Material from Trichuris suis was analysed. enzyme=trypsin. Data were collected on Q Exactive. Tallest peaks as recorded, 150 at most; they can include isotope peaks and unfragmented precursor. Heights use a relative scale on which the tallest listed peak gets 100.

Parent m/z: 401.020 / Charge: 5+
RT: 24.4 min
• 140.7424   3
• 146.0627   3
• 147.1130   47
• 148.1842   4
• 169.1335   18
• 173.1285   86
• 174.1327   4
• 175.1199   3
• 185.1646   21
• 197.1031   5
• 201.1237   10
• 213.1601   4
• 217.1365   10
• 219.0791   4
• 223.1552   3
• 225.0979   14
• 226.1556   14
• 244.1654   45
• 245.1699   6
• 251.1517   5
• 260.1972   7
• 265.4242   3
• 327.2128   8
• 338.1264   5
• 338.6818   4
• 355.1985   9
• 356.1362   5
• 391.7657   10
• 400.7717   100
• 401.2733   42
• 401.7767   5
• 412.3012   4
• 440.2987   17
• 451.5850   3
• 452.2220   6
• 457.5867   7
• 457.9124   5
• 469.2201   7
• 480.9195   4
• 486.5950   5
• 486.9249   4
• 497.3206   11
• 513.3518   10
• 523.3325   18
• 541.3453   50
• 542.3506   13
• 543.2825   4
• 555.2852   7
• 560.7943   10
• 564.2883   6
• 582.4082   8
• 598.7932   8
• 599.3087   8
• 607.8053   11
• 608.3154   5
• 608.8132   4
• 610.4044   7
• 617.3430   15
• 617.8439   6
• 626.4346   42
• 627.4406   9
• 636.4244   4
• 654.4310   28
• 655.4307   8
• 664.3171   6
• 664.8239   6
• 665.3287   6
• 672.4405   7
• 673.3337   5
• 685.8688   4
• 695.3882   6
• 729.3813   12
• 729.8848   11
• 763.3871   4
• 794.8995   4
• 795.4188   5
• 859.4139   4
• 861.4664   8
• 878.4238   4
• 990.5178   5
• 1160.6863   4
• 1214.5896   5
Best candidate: SLVLMSHLGRPDGHKEPK
Assignment confidence: almost certain
Other contenders: none close
PTMs: none
Theoretical neutral mass: 2000.0626 Da
Intensity explained: 35%
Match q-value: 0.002
Protein match: Phosphoglycerate kinase (M513_03055, A0A085MFD5)
Location: 56-73
Species: Trichuris suis
Residues whose order the peaks leave open: S1-L2, V3-L4, R10-D12, G13-H14, K15-E16
What each peak is: a_2 173.1285, y_1 147.1130, y_2 244.1654, y_11++ 617.3430, y_2-H2O 226.1556, y_13++ 729.3813, y_13++ isotope 729.8848, b_2 201.1237, y_10++ 560.7943, y_9+++ 355.1985, internal LGR 327.2128, y_12+++ 457.5867, internal LMSH 469.2201, y_6 695.3882, y_2 isotope 245.1699, y_11++ isotope 617.8439, y_4++ 251.1517, internal MSH 356.1362, internal MSH-H2O 338.1264, y_13+++ 486.5950, y_12++ 685.8688, y_14++ 794.8995, y_13+++ isotope 486.9249, a_2 isotope 174.1327